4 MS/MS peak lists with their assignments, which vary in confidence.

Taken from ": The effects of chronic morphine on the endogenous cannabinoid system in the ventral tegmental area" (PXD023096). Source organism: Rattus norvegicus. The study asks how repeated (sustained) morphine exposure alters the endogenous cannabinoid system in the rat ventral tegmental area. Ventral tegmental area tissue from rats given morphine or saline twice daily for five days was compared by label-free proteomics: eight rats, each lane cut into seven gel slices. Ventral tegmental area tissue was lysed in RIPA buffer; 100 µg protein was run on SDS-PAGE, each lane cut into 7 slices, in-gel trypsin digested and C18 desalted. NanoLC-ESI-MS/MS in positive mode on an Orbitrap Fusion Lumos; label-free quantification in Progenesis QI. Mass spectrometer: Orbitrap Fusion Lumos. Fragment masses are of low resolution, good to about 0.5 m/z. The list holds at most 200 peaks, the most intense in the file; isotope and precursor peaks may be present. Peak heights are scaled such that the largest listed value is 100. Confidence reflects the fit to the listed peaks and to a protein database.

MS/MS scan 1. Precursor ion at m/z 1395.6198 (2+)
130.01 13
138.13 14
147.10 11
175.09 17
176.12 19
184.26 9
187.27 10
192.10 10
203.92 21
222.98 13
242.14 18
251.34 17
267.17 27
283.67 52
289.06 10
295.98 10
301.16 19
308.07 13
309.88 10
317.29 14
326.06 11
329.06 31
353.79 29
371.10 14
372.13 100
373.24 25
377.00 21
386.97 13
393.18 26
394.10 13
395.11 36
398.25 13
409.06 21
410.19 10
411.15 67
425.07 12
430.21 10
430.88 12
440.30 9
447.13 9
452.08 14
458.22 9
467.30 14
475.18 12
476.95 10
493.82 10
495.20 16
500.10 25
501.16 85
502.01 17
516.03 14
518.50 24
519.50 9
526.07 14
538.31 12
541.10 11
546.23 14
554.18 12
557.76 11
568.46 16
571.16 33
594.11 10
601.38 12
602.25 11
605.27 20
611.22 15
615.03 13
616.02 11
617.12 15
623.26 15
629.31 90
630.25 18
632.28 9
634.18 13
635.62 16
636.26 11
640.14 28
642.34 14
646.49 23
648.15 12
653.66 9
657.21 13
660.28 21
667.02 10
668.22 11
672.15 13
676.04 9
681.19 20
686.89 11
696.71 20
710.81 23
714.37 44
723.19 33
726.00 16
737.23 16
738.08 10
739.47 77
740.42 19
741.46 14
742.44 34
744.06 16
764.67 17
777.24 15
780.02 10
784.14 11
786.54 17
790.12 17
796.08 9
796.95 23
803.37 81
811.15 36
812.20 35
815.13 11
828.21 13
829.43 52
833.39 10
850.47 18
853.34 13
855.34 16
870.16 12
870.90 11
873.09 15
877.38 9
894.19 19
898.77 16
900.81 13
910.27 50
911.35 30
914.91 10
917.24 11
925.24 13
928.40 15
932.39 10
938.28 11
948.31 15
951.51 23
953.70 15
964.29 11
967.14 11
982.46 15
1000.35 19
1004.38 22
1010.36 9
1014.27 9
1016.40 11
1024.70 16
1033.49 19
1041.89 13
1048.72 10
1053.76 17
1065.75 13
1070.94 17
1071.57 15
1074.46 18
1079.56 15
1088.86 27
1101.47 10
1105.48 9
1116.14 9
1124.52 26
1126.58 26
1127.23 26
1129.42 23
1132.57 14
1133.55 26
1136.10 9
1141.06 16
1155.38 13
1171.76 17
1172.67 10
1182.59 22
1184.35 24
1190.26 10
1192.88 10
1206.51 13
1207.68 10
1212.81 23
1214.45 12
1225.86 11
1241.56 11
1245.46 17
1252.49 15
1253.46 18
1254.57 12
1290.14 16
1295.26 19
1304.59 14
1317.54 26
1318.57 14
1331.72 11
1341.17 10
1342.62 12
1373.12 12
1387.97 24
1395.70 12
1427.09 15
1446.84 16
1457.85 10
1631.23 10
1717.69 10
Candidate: unidentified

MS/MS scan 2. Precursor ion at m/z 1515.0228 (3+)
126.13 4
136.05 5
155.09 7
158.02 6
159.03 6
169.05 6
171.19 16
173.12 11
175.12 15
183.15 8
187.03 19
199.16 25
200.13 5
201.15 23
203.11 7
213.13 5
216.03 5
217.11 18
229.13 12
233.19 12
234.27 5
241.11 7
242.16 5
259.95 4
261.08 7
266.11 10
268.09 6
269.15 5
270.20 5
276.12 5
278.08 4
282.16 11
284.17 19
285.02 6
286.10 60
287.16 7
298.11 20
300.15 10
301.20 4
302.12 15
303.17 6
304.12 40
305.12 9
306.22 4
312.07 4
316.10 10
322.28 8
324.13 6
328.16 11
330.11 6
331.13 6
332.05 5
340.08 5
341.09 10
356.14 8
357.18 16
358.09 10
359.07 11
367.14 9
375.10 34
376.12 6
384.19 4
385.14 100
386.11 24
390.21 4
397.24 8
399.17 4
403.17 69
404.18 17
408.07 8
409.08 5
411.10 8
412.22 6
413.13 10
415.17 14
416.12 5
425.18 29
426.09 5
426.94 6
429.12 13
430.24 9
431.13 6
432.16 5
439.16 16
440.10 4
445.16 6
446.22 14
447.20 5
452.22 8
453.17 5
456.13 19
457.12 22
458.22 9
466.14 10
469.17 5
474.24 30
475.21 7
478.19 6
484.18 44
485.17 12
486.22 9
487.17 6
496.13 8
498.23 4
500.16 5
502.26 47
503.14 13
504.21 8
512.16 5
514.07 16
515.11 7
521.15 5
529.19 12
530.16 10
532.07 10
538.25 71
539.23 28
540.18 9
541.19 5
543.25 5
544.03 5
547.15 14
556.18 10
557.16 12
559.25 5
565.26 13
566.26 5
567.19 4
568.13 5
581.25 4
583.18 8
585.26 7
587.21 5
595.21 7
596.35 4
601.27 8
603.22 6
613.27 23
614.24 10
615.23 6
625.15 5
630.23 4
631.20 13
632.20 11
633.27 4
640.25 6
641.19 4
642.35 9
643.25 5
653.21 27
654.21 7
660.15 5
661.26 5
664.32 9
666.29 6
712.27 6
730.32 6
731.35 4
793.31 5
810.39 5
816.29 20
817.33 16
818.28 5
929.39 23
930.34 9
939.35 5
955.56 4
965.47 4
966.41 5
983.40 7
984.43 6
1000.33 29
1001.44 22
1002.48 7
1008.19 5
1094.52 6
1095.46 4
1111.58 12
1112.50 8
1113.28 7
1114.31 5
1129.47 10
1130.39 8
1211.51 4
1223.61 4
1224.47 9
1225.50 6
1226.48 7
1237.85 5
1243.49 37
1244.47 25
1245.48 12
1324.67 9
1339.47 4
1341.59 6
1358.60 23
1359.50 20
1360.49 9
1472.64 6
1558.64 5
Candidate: no confident match

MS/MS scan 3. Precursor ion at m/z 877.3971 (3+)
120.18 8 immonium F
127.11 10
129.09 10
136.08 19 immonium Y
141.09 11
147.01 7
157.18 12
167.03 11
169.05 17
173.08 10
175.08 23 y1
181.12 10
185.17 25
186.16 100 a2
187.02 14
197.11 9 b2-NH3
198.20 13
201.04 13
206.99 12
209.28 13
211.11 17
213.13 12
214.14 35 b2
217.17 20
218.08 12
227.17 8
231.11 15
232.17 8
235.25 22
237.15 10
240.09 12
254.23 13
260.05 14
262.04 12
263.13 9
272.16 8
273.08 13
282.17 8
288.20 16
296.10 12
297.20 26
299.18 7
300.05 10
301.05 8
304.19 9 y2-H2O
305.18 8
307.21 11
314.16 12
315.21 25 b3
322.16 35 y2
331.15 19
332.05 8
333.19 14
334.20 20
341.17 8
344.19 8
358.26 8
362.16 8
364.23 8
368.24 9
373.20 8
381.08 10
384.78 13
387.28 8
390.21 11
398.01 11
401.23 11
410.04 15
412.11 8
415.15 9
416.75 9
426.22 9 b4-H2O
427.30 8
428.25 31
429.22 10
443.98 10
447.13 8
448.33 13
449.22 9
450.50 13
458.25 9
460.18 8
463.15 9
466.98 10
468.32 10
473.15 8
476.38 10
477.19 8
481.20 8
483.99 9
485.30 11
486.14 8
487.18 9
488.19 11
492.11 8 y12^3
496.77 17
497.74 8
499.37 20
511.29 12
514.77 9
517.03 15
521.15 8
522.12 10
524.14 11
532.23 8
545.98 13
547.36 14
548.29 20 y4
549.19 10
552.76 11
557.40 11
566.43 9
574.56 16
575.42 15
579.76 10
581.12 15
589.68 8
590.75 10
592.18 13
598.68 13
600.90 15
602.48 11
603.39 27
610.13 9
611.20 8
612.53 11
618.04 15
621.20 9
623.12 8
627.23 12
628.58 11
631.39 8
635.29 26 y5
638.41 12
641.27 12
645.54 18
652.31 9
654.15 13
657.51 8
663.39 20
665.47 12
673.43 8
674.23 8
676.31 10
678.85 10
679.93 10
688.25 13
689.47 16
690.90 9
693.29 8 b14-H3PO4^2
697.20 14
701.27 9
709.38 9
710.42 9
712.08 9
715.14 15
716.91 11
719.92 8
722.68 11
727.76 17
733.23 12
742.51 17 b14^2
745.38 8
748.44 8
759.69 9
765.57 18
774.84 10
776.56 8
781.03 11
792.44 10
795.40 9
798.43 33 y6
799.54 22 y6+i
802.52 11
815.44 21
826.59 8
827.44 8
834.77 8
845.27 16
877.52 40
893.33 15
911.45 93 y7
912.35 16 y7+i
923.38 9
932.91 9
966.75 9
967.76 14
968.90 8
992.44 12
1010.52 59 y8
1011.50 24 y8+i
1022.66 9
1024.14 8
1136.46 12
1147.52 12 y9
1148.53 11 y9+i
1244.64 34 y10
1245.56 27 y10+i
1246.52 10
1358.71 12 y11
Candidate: NVTES[+79.9663]PSFSAGDNPHVLYSPEFR, probability 0.50; alternatively NVTESPS[+79.9663]FSAGDNPHVLYSPEFR, probability 0.25; alternatively NVTESPSFS[+79.9663]AGDNPHVLYSPEFR, probability 0.10; alternatively NVT[+79.9663]ESPSFSAGDNPHVLYSPEFR, probability 0.10
The fragments leave the site open.

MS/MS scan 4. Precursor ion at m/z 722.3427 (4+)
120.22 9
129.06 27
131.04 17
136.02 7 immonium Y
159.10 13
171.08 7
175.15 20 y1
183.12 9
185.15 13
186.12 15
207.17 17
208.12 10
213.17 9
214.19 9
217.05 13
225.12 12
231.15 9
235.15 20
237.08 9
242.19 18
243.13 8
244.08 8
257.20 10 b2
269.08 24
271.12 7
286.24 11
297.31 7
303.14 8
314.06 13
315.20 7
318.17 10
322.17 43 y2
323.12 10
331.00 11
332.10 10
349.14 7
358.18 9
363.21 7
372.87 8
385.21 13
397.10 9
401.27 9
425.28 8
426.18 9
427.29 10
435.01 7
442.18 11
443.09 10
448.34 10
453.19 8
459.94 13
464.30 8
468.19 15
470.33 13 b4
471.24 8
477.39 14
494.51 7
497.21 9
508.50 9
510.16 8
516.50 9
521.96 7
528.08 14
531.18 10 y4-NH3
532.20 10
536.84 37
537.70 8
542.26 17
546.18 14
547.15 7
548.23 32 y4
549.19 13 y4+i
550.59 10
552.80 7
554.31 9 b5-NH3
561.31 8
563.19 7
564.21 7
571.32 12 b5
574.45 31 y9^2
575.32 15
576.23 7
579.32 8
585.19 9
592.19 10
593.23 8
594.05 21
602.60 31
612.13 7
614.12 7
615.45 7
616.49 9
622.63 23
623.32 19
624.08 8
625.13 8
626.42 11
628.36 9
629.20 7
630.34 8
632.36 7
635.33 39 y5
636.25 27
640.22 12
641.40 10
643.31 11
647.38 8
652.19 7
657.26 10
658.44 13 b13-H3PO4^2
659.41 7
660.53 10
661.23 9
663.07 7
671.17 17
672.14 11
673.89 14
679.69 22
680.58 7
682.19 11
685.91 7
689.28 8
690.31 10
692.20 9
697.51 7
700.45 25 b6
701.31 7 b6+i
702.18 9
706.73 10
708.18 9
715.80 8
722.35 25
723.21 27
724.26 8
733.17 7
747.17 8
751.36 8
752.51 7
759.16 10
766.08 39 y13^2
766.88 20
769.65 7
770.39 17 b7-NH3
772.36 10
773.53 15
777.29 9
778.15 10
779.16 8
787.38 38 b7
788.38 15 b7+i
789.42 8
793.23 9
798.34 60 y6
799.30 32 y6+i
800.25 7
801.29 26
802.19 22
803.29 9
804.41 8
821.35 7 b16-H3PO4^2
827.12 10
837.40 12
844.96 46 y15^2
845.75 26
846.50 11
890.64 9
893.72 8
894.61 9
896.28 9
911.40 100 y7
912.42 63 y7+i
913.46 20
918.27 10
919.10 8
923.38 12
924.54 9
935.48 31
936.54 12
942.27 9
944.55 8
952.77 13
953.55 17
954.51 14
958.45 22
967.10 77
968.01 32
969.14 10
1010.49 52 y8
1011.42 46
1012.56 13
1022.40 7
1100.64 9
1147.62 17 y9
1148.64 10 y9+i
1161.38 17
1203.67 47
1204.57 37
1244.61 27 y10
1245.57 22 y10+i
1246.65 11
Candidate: KKNVTESPS[+79.9663]FSAGDNPHVLYSPEFR, probability 0.55; alternatively KKNVTES[+79.9663]PSFSAGDNPHVLYSPEFR, probability 0.35; alternatively KKNVTESPSFS[+79.9663]AGDNPHVLYSPEFR, probability 0.05
The fragments leave the site open.